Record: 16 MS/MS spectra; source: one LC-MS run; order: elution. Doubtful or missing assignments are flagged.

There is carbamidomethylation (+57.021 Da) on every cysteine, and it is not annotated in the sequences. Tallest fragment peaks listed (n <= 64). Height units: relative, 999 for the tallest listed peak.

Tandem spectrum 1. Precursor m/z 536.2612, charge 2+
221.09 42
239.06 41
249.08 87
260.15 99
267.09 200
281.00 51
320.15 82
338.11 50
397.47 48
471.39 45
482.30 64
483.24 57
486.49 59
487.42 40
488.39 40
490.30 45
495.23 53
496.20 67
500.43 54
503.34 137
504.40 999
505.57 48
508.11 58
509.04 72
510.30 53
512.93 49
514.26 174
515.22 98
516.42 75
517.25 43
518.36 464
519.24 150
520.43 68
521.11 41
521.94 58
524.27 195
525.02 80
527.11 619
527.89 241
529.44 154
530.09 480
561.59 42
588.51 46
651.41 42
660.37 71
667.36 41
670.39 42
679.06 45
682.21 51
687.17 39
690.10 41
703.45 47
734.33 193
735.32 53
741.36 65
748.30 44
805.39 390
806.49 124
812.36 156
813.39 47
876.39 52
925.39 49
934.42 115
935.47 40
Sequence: HEAPM(+15.99)TEIK (99%)
Theoretical neutral mass: 1070.5066 Da; Observed mass: 1070.508 Da
Labelled peaks: 527.11 precursor-H2O²⁺, 805.39 y7, 267.09 b2, 734.33 y6, 812.36 b7, 806.49 y7 M+1, 934.42 y8, 260.15 y2, 249.08 b2-H2O, 320.15 b3-H2O, 735.32 y6 M+1, 338.11 b3, 925.39 b8, 813.39 b7 M+1, 490.30 y4, 239.06 a2, 935.47 y8 M+1

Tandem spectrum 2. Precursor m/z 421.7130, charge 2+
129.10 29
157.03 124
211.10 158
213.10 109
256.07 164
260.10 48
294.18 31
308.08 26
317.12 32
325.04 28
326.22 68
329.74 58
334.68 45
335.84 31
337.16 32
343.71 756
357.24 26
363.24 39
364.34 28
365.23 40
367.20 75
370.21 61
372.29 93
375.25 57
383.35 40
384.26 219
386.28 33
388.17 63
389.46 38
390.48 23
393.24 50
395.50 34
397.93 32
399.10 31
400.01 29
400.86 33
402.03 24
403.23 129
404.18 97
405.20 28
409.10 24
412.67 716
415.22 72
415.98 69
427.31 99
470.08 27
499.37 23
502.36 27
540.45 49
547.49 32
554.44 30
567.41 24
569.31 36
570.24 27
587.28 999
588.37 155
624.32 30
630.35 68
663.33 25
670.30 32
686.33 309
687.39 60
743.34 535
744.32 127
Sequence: VGVCTLHG (99%)
Theoretical neutral mass: 841.4116 Da; Observed mass: 841.411 Da
Labelled peaks: 587.28 y5, 343.71 y6²⁺, 412.67 precursor-H2O²⁺, 743.34 y7, 686.33 y6, 384.26 b7²⁺, 256.07 b3, 588.37 y5 M+1, 744.32 y7 M+1, 157.03 b2, 213.10 y2, 427.31 y4, 372.29 y7²⁺, 630.35 b6, 326.22 y3, 687.39 y6 M+1, 569.31 y5-H2O, 129.10 a2

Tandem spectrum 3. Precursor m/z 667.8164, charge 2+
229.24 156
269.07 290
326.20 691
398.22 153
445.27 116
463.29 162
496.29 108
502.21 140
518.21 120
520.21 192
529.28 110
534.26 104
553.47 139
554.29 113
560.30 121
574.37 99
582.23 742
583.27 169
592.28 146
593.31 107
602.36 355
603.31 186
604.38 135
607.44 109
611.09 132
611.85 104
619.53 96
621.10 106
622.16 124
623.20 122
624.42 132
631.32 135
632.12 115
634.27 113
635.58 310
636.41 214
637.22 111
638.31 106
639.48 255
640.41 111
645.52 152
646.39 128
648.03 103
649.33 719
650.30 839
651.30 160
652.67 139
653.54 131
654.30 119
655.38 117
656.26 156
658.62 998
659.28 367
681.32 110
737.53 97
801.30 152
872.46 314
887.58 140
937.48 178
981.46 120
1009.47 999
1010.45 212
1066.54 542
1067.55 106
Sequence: MHEQQFAHPPL (99%)
Theoretical neutral mass: 1333.6237 Da; Observed mass: 1333.618 Da
Labelled peaks: 1009.47 b8, 658.62 precursor-H2O²⁺, 326.20 y3, 1066.54 y9, 602.36 y10²⁺ or b10²⁺, 872.46 b7, 269.07 b2, 1010.45 b8 M+1, 937.48 y8, 463.29 y4, 229.24 y2, 398.22 b3, 801.30 b6, 981.46 a8, 445.27 y4-H2O, 681.32 y6, 1067.55 y9 M+1, 534.26 y5

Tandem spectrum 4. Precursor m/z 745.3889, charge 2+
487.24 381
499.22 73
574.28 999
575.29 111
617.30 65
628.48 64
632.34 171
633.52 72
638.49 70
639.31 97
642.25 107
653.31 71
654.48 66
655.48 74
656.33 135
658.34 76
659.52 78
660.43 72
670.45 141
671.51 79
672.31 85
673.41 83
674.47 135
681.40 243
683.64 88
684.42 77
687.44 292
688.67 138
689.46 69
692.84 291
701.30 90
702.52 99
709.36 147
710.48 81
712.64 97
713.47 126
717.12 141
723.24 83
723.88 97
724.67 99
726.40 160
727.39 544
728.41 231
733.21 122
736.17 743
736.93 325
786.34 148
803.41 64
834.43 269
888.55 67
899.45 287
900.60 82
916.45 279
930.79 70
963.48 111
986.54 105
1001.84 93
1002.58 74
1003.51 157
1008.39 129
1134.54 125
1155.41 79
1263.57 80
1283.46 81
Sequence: LLEGNEFISPQSR (99%)
Theoretical neutral mass: 1488.7573 Da; Observed mass: 1488.763 Da
Labelled peaks: 574.28 y5, 736.17 precursor-H2O²⁺, 487.24 y4, 687.44 y6, 899.45 b8-NH3, 916.45 b8, 834.43 y7, 632.34 y11²⁺, 1003.51 b9, 786.34 b7-NH3, 656.33 b6, 1134.54 y10, 575.29 y5 M+1, 963.48 y8, 986.54 b9-NH3, 639.31 b6-NH3, 900.60 b8-NH3 M+1, 1263.57 y11, 499.22 a5, 888.55 a8, 803.41 b7

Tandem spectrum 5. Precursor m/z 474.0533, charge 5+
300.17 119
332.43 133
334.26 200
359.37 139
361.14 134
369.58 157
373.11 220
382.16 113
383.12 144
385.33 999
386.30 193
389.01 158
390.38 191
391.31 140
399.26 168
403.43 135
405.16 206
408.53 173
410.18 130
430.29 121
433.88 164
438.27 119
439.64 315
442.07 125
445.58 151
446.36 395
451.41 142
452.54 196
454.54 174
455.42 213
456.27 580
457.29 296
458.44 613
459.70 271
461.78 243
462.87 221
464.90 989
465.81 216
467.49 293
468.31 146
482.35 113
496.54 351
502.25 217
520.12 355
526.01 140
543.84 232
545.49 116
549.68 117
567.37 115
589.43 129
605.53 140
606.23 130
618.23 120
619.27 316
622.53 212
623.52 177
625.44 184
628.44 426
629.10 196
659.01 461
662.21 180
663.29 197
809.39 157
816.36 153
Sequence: unknown
Observed mass: 2365.230 Da

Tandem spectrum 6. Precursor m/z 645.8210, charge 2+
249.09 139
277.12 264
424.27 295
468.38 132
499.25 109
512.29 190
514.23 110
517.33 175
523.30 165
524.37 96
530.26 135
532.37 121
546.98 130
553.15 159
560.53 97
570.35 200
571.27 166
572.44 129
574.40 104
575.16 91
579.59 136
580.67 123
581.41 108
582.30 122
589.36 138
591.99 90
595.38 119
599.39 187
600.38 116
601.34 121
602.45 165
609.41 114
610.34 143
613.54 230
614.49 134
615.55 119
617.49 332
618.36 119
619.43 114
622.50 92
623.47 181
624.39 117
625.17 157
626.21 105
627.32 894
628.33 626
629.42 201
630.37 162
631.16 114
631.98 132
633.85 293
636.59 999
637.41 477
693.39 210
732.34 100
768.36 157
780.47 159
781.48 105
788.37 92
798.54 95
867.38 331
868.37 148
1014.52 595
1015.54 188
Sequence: FEFSSGIVYNK (99%)
Theoretical neutral mass: 1289.6292 Da; Observed mass: 1289.627 Da
Labelled peaks: 636.59 precursor-H2O²⁺, 627.32 a6, 1014.52 y9, 867.38 y8, 424.27 y3 or b3, 277.12 b2, 693.39 y6, 1015.54 y9 M+1, 523.30 y4, 780.47 y7, 768.36 b7, 868.37 y8 M+1, 249.09 a2

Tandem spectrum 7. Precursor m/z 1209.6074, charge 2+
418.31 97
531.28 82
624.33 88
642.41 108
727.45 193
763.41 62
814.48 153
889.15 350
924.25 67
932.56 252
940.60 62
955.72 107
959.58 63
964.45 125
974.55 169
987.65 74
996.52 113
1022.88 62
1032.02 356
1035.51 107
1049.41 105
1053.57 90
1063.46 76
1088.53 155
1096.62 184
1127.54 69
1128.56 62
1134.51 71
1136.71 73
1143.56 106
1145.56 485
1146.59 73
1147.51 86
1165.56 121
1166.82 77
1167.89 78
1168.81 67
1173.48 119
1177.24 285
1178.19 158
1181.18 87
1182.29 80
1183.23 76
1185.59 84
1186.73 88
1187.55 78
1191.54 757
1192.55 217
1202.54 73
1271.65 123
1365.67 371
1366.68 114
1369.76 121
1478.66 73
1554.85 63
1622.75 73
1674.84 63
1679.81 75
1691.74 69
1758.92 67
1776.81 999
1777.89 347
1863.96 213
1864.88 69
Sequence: LLEAGASPGGSIYNNCSPVLTAAR (99%)
Theoretical neutral mass: 2417.2009 Da; Observed mass: 2417.200 Da
Labelled peaks: 1776.81 y17, 1365.67 y12, 1032.02 y21²⁺, 889.15 y17²⁺, 1777.89 y17 M+1, 932.56 y18²⁺, 1863.96 y18, 727.45 y7, 1096.62 y22²⁺, 974.55 y9, 1088.53 y10, 814.48 y8, 1366.68 y12 M+1, 996.52 y20²⁺, 642.41 b7, 1035.51 b12-H2O, 418.31 y4, 1053.57 b12, 624.33 b7-H2O, 1185.59 y11-NH3, 531.28 y5, 1679.81 y16, 987.65 y20-H2O²⁺, 1202.54 y11, 1622.75 y15, 1478.66 y13, 1691.74 b17, 1864.88 y18 M+1, 1758.92 y17-H2O, 1674.84 b17-NH3, 940.60 b11

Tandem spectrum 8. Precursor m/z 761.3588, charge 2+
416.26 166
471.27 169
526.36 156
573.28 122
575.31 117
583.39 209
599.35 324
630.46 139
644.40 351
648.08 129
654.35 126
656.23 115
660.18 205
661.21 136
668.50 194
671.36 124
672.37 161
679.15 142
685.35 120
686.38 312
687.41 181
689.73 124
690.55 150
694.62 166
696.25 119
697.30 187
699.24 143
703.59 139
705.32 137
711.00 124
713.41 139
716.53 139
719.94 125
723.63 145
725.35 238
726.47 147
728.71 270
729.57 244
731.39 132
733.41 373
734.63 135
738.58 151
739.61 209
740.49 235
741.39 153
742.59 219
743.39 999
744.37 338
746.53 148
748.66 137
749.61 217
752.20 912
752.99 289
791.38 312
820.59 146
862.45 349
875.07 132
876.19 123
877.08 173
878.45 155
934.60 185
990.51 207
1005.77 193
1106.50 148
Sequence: GEEDTQAFDIGALR (80%)
Observed mass: 1520.703 Da
Labelled peaks: 752.20 precursor-H2O²⁺, 644.40 y6, 862.45 y8, 791.38 y7, 990.51 y9, 660.18 b6, 668.50 y12²⁺, 416.26 y4, 1106.50 b10

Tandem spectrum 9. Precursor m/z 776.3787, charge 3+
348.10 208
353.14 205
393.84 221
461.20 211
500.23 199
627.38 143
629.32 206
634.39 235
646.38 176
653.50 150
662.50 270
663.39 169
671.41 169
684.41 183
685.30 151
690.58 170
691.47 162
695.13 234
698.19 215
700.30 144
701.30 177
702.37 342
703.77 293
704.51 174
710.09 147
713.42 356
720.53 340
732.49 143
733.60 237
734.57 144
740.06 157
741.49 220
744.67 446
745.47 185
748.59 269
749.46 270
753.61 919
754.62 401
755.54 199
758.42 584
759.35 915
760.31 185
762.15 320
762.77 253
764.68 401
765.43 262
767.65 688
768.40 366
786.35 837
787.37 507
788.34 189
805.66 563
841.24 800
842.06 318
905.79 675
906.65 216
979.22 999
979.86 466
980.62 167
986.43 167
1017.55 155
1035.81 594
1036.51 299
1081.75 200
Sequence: EQIFEASQAHLSTVPGSHIFE (99%)
Theoretical neutral mass: 2326.1230 Da; Observed mass: 2326.114 Da
Labelled peaks: 979.22 y18²⁺, 786.35 y7, 841.24 y16²⁺, 905.79 y17²⁺, 1035.81 y19²⁺, 805.66 y15²⁺, 787.37 y7 M+1, 762.15 y14²⁺, 662.50 y12²⁺ or b12-H2O²⁺, 733.60 y20³⁺, 393.84 y7²⁺, 698.19 y13²⁺, 629.32 b5-H2O, 353.14 b3-H2O, 500.23 b4-H2O, 701.30 b6-NH3, 671.41 b12²⁺ or y6-H2O, 986.43 y9, 700.30 b6-H2O

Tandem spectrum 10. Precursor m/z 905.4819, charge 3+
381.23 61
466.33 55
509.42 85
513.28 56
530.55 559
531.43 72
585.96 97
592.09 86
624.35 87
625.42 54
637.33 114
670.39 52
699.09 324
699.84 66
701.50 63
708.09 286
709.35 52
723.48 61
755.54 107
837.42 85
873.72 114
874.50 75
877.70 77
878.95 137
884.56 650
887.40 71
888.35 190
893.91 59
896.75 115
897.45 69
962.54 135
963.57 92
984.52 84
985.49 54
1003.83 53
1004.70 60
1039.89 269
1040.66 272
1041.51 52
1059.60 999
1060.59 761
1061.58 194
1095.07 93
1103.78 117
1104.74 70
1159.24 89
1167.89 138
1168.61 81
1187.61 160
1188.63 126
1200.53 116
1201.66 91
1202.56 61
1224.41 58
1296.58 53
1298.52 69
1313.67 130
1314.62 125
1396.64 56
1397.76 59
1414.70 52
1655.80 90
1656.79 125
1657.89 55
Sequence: PGLLQQAEM(+15.99)SEITLQPPAAVSFSRK (99%)
Theoretical neutral mass: 2713.4109 Da; Observed mass: 2713.424 Da
Labelled peaks: 1059.60 y10, 1060.59 y10 M+1, 530.55 y10²⁺, 699.09 b13-H2O²⁺, 708.09 b13²⁺, 1039.89 y19²⁺, 1187.61 y11, 1167.89 y21²⁺, 962.54 y9, 1313.67 b12, 1188.63 y11 M+1, 1314.62 b12 M+1, 1103.78 y20²⁺, 1200.53 b11, 637.33 b6, 755.54 b14-H2O²⁺, 963.57 y9 M+1, 1201.66 b11 M+1, 1655.80 b15, 624.35 y5, 837.42 b8, 509.42 b5, 984.52 b9, 701.50 y13²⁺, 381.23 b4, 723.48 y6, 1224.41 y22²⁺, 1396.64 b13-H2O, 985.49 b9 M+1, 1296.58 b12-NH3, 1414.70 b13

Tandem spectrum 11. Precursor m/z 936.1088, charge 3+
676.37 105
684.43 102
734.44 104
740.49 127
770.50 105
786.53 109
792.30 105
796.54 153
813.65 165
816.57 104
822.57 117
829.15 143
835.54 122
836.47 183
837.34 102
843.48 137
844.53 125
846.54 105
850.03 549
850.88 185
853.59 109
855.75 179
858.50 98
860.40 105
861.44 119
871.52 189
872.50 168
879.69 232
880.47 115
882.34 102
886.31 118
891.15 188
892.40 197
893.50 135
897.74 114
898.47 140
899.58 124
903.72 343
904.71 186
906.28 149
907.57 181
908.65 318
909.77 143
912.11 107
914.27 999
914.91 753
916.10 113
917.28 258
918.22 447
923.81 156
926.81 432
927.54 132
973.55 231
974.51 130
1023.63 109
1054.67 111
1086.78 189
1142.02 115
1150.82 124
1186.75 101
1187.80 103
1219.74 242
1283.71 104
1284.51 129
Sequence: APAQHQYSSQNLMEM(+15.99)VHCFVALAR selected as M+2 (65%); or APAQHQYSSQNLM(+15.99)EMVHCFVALAR selected as M+2 (25%)
Positional isomers that this scan does not fully resolve.
Observed mass: 2805.305 Da (M+2 peak)
Labelled peaks (first sequence): 918.22 y15²⁺, 1219.74 y10, 973.55 y8, 1086.78 y18²⁺, 836.47 y7, 796.54 b7, 974.51 y8 M+1, 740.49 y12²⁺, 1150.82 y19²⁺, 676.37 y6, 837.34 y7 M+1

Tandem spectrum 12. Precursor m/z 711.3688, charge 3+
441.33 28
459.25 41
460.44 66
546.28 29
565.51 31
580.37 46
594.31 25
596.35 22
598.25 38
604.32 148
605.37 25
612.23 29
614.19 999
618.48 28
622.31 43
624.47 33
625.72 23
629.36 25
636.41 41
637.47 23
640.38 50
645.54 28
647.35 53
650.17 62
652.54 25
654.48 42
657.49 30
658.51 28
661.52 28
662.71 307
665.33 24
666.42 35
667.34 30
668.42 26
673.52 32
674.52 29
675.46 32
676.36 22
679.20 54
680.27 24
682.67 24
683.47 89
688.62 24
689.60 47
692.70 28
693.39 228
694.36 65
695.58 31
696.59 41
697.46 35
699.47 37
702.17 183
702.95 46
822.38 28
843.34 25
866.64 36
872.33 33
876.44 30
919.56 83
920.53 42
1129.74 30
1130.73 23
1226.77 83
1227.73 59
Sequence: LRLYM(+15.99)PDPKQSVLWDTPG (45%)
Observed mass: 2131.085 Da
Labelled peaks: 614.19 y11²⁺, 662.71 y12-H2O²⁺, 693.39 b5, 694.36 b5 M+1, 546.28 b4

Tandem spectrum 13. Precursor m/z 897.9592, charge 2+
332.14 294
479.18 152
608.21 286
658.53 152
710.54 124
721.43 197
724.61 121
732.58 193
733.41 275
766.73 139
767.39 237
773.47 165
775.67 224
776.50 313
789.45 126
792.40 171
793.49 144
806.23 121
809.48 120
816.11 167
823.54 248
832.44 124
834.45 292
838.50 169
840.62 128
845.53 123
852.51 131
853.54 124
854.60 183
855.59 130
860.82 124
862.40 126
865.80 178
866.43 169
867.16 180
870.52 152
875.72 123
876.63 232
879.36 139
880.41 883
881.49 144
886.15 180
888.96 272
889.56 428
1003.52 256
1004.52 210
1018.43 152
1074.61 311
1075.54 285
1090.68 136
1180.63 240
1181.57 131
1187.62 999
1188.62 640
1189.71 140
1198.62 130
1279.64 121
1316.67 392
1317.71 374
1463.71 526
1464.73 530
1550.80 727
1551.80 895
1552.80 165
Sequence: MGLLAFRDVALEFSPE (99%)
Theoretical neutral mass: 1793.9022 Da; Observed mass: 1793.904 Da
Labelled peaks: 1187.62 b11, 1550.80 b14, 1188.62 b11 M+1, 1464.73 b13 M+1, 1463.71 b13, 1316.67 b12, 1317.71 b12 M+1, 1074.61 b10, 332.14 y3, 608.21 y5, 888.96 precursor-H2O²⁺, 1003.52 b9, 721.43 y6, 792.40 y7, 479.18 y4, 789.45 b7, 832.44 y15²⁺

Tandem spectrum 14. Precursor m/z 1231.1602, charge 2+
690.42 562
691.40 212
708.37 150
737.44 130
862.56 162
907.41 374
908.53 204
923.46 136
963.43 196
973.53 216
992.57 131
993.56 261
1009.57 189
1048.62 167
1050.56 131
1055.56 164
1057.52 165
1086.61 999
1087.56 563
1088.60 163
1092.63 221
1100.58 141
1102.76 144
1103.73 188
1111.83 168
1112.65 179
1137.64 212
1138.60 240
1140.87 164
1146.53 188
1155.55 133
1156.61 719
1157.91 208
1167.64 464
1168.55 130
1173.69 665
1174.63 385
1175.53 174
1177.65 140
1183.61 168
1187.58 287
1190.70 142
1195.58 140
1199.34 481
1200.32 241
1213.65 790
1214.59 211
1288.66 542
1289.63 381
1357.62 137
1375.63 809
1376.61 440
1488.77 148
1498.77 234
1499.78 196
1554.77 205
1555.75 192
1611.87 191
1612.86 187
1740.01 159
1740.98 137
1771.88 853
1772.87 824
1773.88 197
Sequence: YSVKVLPWLSPEVLQQNLQGY (90%)
Theoretical neutral mass: 2460.3053 Da; Observed mass: 2460.306 Da
Labelled peaks: 1086.61 b9, 1771.88 y15, 1772.87 y15 M+1, 1375.63 y12, 1156.61 b10-NH3, 1173.69 b10, 1087.56 b9 M+1, 690.42 b6, 1288.66 y11, 1376.61 y12 M+1, 1174.63 b10 M+1, 1289.63 y11 M+1, 1498.77 b13, 973.53 b8, 691.40 b6 M+1, 1499.78 b13 M+1, 963.43 y8, 1611.87 b14, 1612.86 b14 M+1, 1740.01 b15, 1488.77 y13, 1740.98 b15 M+1, 1357.62 y12-H2O, 1155.55 b10-H2O

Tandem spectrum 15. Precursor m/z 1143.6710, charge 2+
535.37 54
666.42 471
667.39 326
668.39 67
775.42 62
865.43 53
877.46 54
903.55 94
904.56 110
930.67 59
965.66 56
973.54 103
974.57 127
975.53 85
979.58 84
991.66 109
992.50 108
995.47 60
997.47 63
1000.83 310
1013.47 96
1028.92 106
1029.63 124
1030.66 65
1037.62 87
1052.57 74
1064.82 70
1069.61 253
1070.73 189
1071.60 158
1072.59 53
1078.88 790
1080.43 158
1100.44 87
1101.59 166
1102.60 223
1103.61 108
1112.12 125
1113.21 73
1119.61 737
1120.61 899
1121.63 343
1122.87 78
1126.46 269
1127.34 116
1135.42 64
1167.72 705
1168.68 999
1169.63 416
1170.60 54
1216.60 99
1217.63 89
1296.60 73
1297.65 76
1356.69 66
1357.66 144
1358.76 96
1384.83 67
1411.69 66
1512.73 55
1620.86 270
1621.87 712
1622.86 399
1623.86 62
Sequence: ILIHGLQGASEPPPPLPPLAGVL (90%)
Theoretical neutral mass: 2285.3147 Da; Observed mass: 2285.327 Da
Labelled peaks: 1119.61 b11, 1167.72 y12, 666.42 y7, 1620.86 b16, 1102.60 b11-NH3, 1101.59 b11-H2O, 1103.61 b11-NH3 M+1, 973.54 b10-NH3 or y10, 1216.60 b12, 903.55 b9, 1217.63 b12 M+1, 1052.57 y11-H2O, 1296.60 b13-NH3, 775.42 b7

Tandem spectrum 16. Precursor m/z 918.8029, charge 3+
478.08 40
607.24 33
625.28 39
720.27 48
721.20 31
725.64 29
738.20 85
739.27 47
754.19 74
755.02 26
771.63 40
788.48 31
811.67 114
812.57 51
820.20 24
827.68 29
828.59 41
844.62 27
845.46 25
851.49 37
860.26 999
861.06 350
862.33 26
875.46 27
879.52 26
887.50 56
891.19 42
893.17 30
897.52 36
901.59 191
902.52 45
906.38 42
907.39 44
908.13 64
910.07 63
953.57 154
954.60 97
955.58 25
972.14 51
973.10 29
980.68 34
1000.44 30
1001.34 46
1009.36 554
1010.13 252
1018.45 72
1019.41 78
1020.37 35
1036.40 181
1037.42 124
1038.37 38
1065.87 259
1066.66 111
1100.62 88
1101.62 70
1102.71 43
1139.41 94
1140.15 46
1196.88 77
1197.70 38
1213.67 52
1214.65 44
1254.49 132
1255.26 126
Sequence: SCDDFLGQLPN(+0.98)GHVLFPLNLQLGAK (85%)
Theoretical neutral mass: 2753.3847 Da; Observed mass: 2753.387 Da
Labelled peaks: 860.26 y16²⁺, 1009.36 y19²⁺, 1065.87 y20²⁺, 901.59 b16²⁺, 1036.40 b9, 953.57 y9, 1254.49 y23²⁺, 1037.42 b9 M+1, 811.67 y15²⁺, 954.60 y9 M+1, 1139.41 y21²⁺, 1100.62 y10, 738.20 b6, 1019.41 b9-NH3, 1018.45 b9-H2O, 1101.62 y10 M+1, 1213.67 y11, 720.27 b6-H2O, 739.27 b6 M+1, 1214.65 y11 M+1, 478.08 b4, 625.28 b5, 1020.37 b9-NH3 M+1, 980.68 y18²⁺

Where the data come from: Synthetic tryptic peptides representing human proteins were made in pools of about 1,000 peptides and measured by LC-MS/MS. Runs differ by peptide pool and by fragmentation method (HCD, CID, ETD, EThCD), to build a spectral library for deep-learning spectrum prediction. Sample conditions: run type: standard; material: synthetic tryptic peptide pool. Tandem mass spectra were obtained on Orbitrap Fusion ETD by means of CID fragmentation. Low-resolution MS/MS; allow 0.5 m/z on fragment masses. Source: synthetic peptides.